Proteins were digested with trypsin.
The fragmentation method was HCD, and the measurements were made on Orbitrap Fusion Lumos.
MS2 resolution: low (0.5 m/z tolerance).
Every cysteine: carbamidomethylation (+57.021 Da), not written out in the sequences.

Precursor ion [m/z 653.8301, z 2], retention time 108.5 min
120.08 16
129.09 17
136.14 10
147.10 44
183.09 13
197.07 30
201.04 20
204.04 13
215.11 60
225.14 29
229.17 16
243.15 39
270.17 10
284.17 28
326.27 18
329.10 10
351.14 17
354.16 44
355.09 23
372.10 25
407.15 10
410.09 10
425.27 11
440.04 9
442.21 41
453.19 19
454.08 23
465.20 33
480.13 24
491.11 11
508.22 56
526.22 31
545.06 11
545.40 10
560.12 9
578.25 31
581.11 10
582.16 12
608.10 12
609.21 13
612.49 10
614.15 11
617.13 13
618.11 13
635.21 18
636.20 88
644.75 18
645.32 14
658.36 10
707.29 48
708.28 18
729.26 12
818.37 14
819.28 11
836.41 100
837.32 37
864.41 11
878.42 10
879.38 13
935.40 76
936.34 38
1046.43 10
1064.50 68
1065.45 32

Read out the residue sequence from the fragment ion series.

Precursor m/z = 653.8301, charge = 2+, neutral mass = 1305.646 Da.

Reading the y ions from the C-terminus, with water plus a proton (19.018) as the start:
y1 147.10: +128.08 = K/Q
y2 204.04: +56.94 = G
y3 351.14: +147.10 = F
y4 465.20: +114.06 = N
y5 578.25: +113.05 = L/I
y6 707.29: +129.04 = E
y7 836.41: +129.12 = E
y8 935.40: +98.99 = V
y9 1064.50: +129.10 = E
Last y ion to whole peptide (MH+): 242.15 = possibly E + L/I, or K/Q + N

In the b series, reading runs from the N-terminus and begins at a proton (1.007):
b2 243.15: +242.14 = possibly E + L/I, or K/Q + N
b3 372.10: +128.95 = E
b ion 729.26: +357.16 = a gap of unknown composition

From these steps alone: [242.14]EVEELNFG(K/Q). Any L could be I.

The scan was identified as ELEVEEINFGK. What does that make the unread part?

242.14 Da is EL, whose residues add up to 242.127.
Total: 1305.645 Da calculated, 1305.646 Da from the precursor.

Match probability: 99%
Annotated peaks:
147.10 y1 +K
204.04 y2 +G
351.14 y3 +F
465.20 y4 +N
578.25 y5 +I
707.29 y6 +E
836.41 y7 +E
935.40 y8 +V
1064.50 y9 +E
243.15 b2 +EL
372.10 b3 +E
729.26 b6 +VEE
129.09 y1-H2O
818.37 y7-H2O
1046.43 y9-H2O
225.14 b2-H2O
453.19 b4-H2O
582.16 b5-H2O
215.11 a2
354.16 b3-H2O or y6++
644.75 p-H2O++
120.08 imm F
708.28 y6 13C
837.32 y7 13C
936.34 y8 13C
1065.45 y9 13C